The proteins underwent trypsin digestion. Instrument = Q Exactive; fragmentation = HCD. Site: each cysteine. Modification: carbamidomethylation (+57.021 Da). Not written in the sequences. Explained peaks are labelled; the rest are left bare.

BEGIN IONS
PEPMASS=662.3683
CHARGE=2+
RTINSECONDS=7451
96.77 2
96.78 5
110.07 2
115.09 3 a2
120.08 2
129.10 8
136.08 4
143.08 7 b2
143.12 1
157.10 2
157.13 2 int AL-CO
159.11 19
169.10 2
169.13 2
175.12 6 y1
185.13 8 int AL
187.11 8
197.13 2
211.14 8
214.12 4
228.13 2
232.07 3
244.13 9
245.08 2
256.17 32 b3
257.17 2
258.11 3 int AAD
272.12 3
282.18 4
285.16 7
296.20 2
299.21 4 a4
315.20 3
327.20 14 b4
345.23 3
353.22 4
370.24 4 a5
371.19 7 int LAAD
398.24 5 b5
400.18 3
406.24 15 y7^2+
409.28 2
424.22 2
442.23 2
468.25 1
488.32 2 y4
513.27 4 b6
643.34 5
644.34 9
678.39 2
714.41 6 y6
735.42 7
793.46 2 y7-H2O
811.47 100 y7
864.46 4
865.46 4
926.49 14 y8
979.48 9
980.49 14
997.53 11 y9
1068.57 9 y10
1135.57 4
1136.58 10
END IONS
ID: AALAADPPEVLTR
Match probability: 0.99
Modified residues: none | Formula: C58H98N16O19 | Mass error: +2.0 ppm | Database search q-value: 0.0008 | Order taken from the database: P8-E9, V10-T12